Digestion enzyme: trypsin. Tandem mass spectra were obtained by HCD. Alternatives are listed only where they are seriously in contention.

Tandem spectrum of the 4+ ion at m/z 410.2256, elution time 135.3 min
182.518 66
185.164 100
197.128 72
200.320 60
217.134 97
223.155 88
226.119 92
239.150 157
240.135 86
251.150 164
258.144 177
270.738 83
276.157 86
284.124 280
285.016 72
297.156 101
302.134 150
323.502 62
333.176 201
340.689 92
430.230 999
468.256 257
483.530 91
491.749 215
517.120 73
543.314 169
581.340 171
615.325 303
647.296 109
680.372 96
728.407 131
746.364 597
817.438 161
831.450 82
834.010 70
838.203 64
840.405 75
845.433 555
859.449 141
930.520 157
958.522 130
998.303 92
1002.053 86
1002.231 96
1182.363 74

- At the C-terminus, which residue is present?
  K, that is, lysine.

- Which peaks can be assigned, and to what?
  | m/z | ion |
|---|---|
| 276.16 | y(2) |
| 333.18 | y(3) |
| 430.23 | y(4) |
| 543.31 | y(5) |
| 680.37 | y(6) |
| 340.69 | y(6)^2 |
| 581.34 | b(5) |
| 728.41 | b(6) |
| 859.45 | b(7) |
| 958.52 | b(8) |
| 258.14 | y(2)-H2O |
| 185.16 | a(2) |
| 831.45 | a(7) |
| 930.52 | a(8) |
| 284.12 | internal-PGE |
| 468.26 | internal-VRPD |

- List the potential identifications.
  LVRPDFMVHLPGEK
Conf.: 0.99

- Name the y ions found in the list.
  y2, y3, y4, y5 and y6.

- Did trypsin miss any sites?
  The peptide contains none.

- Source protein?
  DNA recombination protein RmuC (CT1149, Q8KDA5), residues 219 to 232.

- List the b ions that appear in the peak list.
  b5, b6, b7 and b8.